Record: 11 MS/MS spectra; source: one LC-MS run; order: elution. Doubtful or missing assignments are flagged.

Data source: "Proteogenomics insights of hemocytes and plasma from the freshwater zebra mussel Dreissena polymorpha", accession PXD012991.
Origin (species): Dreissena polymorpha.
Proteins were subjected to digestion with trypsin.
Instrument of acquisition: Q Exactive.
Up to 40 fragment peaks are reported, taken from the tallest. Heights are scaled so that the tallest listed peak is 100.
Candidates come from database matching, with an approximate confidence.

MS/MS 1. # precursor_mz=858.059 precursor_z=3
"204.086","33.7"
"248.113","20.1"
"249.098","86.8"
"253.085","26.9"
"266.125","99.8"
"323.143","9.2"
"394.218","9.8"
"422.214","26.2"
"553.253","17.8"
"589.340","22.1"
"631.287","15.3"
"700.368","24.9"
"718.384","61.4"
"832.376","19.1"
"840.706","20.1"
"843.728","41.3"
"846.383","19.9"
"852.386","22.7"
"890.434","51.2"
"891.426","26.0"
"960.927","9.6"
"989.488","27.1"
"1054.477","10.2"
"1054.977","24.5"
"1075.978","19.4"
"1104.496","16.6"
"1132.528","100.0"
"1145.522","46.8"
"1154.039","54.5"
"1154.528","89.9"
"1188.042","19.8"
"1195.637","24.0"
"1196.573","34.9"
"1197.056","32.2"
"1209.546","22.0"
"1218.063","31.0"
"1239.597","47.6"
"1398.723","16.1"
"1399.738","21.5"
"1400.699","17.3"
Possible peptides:
1. HQGVMVGM[Oxidation]GLKDC[Trioxidation]YVGDEAQSKR (confidence 0.35)
Peak assignments: b2 266.13 | b2-NH3 249.10 | y6 718.38 | y21²⁺ 1154.04 | y8 890.43 | y21-NH3²⁺ 1145.52 | y22²⁺ 1218.06 | y9 989.49 | b4 422.21 | y6-H2O 700.37 | p-NH3³⁺ 852.39 | y5 589.34 | y22-NH3²⁺ 1209.55 | b2-H2O 248.11 | y19²⁺ 1075.98 | b5 553.25 | a4 394.22 | y17²⁺ 960.93 | b3 323.14

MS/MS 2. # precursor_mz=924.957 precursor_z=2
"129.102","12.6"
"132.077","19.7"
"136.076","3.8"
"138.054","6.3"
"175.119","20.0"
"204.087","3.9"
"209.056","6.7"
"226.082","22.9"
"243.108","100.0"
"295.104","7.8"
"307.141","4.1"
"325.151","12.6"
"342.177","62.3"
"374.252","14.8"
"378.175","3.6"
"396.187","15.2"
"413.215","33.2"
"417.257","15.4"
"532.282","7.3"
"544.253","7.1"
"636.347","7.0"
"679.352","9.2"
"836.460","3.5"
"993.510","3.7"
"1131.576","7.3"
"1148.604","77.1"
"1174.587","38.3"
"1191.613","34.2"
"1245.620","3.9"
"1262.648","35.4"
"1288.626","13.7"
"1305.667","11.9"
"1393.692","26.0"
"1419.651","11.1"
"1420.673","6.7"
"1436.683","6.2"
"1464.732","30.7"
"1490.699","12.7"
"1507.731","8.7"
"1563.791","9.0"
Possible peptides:
1. NQVAMNPTNTVFDAK[Carbamyl]R (confidence 0.85)
Peak assignments: b2 243.11 | b3 342.18 | y10-NH3 1174.59 | y10 1191.61 | b4 413.22 | b2-NH3 226.08 | y1 175.12 | y3 417.26 | b4-NH3 396.19 | y11-NH3 1288.63 | y13-NH3 1490.70 | b3-NH3 325.15 | y5 679.35 | y13 1507.73 | y4 532.28 | b5 544.25 | y12 1436.68 | y8 993.51

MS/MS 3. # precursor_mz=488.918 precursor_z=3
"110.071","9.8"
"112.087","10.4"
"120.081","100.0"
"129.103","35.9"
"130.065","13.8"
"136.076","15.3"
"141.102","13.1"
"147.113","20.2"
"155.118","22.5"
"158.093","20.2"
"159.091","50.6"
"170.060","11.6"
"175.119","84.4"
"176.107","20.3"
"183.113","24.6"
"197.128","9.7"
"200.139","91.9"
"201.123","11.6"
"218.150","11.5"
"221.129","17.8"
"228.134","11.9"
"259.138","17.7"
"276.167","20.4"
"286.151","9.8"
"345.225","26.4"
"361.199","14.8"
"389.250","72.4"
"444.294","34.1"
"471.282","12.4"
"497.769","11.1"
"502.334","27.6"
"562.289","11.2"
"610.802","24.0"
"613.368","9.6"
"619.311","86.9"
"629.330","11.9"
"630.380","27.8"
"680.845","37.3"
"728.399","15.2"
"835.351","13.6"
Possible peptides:
1. NINEVENQILTR plus a sodium ion in place of a proton (+21.982 Da), site not determined (confidence 0.90)
Peak assignments: a2 200.14 | y10²⁺ 619.31 | y1 175.12 | y3 389.25 | y4 502.33 | y10-NH3²⁺ 610.80 | y2 276.17 | y1-NH3 158.09 | y2-NH3 259.14 | b7 835.35 | b2 228.13 | y9²⁺ 562.29 | imm(R-NH3) 112.09 | y5-NH3 613.37

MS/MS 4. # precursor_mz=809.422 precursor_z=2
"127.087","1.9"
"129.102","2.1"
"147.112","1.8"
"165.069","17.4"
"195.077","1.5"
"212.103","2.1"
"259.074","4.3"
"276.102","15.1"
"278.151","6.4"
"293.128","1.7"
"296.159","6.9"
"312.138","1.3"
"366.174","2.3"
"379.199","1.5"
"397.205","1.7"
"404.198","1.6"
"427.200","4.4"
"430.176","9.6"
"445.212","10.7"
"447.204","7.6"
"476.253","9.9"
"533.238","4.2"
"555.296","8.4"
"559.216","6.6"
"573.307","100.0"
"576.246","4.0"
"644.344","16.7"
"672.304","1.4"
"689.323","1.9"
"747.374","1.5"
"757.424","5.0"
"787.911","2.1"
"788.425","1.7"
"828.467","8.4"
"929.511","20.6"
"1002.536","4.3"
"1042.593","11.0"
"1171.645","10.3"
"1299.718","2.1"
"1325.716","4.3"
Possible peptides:
1. M[Oxidation]QK[Carbamyl]EITALAPPTMK (confidence 0.90)
Peak assignments: y5 573.31 | y9 929.51 | y6 644.34 | b2 276.10 | y10 1042.59 | y11 1171.65 | y4 476.25 | b3-NH3 430.18 | y5-H2O 555.30 | y8 828.47 | b3 447.20 | int. PPT 296.16 | b4-NH3 559.22 | y2 278.15 | y7 757.42 | int. PPTM 427.20 | b2-NH3 259.07 | y12-NH3 1325.72 | b4 576.25 | b2-CH4SO 212.10 | y1-H2O 129.10 | b5 689.32 | y1 147.11 | y3 379.20 | b5-NH3 672.30

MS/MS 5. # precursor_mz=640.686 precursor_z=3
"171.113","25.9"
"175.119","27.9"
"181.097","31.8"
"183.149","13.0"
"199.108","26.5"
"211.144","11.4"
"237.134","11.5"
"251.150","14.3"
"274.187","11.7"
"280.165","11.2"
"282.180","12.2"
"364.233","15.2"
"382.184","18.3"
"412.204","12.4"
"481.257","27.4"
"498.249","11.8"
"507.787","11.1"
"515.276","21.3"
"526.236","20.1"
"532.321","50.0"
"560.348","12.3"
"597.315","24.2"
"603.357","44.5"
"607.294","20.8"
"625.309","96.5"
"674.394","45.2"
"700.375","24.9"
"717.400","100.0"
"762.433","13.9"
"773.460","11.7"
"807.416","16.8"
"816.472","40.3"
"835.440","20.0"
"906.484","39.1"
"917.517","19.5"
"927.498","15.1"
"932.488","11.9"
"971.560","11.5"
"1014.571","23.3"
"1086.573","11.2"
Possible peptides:
1. LHIIEVGQPPAGNTPFTK as its M+1 isotope (confidence 0.65)
Peak assignments: y10²⁺ 515.28 | y8 835.44 | b3 364.23 | b2 251.15 | y9 932.49

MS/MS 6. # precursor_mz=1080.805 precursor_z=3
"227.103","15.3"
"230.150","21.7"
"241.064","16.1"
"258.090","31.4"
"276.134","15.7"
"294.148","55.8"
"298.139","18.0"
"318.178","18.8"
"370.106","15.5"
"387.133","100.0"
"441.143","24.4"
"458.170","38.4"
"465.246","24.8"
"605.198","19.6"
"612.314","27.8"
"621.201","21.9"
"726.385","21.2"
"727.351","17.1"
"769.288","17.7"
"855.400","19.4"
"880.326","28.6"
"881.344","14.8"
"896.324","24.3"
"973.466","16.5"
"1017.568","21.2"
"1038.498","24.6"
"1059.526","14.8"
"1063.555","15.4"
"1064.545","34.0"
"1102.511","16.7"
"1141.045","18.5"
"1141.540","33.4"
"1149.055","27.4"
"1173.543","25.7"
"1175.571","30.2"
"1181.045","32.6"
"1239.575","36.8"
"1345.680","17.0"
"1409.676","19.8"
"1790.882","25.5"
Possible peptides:
1. C[Carbamidomethyl]PESMFQPSFLGM[Dioxidation]ESAGIHETTYNSIM[Oxidation]K (confidence 0.35)
Peak assignments: b3 387.13 | y2 294.15 | y10 1239.58 | y21²⁺ 1181.05 | b2 258.09 | y10-CH4SO 1175.57 | b7 880.33 | y2-CH4SO 230.15 | y12 1409.68 | b5 605.20 | y7-NH3 855.40 | y12-CH4SO 1345.68 | y9 1102.51 | y8 973.47

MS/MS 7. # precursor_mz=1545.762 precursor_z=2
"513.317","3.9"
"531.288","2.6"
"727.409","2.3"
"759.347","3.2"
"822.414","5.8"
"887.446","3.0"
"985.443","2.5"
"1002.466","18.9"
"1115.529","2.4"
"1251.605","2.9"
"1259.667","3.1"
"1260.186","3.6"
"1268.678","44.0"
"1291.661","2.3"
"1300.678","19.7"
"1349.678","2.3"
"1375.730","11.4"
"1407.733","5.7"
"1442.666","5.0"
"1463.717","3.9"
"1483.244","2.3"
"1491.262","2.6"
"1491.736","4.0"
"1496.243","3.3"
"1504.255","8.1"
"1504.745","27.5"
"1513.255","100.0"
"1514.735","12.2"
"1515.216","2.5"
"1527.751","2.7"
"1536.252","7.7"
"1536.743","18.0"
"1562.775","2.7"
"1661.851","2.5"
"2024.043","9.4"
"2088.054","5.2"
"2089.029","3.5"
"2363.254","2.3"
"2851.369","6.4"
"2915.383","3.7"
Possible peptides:
1. C[Carbamidomethyl]DVDIRKDLYANVVLSGGTTM[Oxidation]FSGIADR as its M+1 isotope (confidence 0.90)
Peak assignments: p-CH4SO²⁺ 1513.26 | y24-CH4SO²⁺ 1268.68 | y24²⁺ 1300.68 | b8 1002.47 | p-NH3²⁺ 1536.74 | y26-CH4SO²⁺ 1375.73 | y20-CH4SO 2024.04 | p-H2O²⁺ 1536.25 | b14-H2O²⁺ 822.41 | y26²⁺ 1407.73 | y20 2088.05 | int. DIRK 513.32 | b12 1463.72 | b27 2915.38 | b6 759.35 | b7 887.45 | y13-CH4SO 1251.61 | b13 1562.78 | y15 1527.75 | y5 531.29 | b14 1661.85 | b8-NH3 985.44 | y24-H2O²⁺ 1291.66 | b11 1349.68

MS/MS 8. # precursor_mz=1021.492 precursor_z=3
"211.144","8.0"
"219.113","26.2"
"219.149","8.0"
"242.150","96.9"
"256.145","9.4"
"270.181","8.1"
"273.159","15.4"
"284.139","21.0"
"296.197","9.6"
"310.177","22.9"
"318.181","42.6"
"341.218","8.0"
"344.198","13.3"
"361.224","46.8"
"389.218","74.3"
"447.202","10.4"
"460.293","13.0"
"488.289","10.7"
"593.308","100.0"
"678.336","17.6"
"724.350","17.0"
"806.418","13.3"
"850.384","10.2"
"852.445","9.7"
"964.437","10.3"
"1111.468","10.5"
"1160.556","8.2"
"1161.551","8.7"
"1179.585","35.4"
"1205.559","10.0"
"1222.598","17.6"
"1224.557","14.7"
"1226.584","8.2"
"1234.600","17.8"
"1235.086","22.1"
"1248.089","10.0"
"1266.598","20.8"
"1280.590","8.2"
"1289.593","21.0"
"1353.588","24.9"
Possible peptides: no reliable match

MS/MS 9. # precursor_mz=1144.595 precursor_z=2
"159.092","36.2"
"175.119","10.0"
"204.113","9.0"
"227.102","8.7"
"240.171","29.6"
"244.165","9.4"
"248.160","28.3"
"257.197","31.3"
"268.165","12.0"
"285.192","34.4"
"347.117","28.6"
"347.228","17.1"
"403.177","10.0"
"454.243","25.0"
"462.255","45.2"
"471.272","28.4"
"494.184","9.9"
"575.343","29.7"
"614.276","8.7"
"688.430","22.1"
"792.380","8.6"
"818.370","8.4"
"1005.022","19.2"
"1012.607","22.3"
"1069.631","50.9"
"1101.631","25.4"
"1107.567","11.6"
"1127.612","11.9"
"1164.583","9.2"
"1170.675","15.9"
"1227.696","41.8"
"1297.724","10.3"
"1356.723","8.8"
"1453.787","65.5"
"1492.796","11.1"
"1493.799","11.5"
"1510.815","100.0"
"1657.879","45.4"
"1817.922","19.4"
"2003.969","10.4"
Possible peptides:
1. K[Carbamyl]IWC[Carbamidomethyl]FGPEGTGPNLLIDVTK (confidence 0.75)
2. [Carbamyl]-KIWC[Carbamidomethyl]FGPEGTGPNLLIDVTK (confidence 0.15)
Localization is not certain.
Peak assignments (top candidate): y15 1510.82 | y14 1453.79 | y10 1069.63 | y16 1657.88 | y4 462.26 | y12 1227.70 | imm(W) 159.09 | b2 285.19 | a2 257.20 | y5 575.34 | int. WC[Carbamidomethyl] 347.12 | b3 471.27 | y2 248.16 | b3-NH3 454.24 | y9 1012.61 | y6 688.43 | y17 1817.92 | y3 347.23 | y11 1170.68 | b2-NH3 268.17 | y15-NH3 1493.80 | y15-H2O 1492.80 | y18 2003.97 | int. WC[Carbamidomethyl]F 494.18 | y13 1356.72 | b4-NH3 614.28 | int. PE 227.10 | b14-NH3²⁺ 792.38 | b6-NH3 818.37

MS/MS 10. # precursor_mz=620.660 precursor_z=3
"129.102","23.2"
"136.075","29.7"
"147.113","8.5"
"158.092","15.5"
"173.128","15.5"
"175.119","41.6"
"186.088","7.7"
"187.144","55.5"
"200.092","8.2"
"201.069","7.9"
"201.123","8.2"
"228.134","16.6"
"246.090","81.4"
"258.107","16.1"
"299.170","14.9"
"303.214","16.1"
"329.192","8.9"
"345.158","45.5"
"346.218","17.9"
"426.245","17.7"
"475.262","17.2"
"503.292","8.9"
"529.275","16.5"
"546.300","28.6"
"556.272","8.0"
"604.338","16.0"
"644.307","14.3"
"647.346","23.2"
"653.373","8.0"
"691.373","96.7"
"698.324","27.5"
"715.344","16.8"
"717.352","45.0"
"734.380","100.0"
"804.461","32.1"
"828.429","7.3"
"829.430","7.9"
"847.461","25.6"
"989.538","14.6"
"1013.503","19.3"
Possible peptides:
1. MNVLADALNAISTAEK[Carbamyl]R (confidence 0.90)
Peak assignments: y6 734.38 | b2 246.09 | b3 345.16 | y6-NH3 717.35 | y1 175.12 | y4 546.30 | b7-NH3 698.32 | y7 847.46 | y5 647.35 | b10 1013.50 | y2 346.22 | y3 475.26 | b7 715.34 | int. LN 228.13 | b5 529.28 | int. ADA 258.11 | y1-NH3 158.09 | int. IS-CO 173.13 | int. ALN 299.17 | b6 644.31 | y2-NH3 329.19 | int. IS 201.12 | int. NA 186.09 | b8 828.43

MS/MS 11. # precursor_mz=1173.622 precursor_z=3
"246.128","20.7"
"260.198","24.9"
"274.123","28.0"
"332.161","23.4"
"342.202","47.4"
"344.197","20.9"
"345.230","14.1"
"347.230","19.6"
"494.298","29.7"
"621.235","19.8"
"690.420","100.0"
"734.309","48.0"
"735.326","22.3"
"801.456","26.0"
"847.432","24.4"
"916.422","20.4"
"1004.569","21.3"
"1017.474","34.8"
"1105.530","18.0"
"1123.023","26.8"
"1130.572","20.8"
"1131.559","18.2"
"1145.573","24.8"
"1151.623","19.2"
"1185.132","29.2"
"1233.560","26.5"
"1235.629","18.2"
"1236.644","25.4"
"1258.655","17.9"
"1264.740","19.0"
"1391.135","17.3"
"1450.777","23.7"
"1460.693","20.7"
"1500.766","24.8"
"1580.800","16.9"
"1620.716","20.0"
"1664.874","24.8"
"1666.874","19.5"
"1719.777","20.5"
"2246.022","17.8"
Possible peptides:
1. C[Carbamidomethyl]IIPN[Deamidated]EVKTPGLIDAALVLNQLQC[Carbamidomethyl]NGVLEGIR (confidence 0.45)
2. C[Carbamidomethyl]IIPNEVKTPGLIDAALVLNQLQC[Carbamidomethyl]NGVLEGIR as its M+1 isotope (confidence 0.15)
The 1 Da shift has two readings: isotope or deamidation.
Peak assignments (top candidate): b2 274.12 | y13 1500.77 | y10 1145.57 | b16²⁺ 847.43 | a2 246.13 | y11 1258.66 | y3 345.23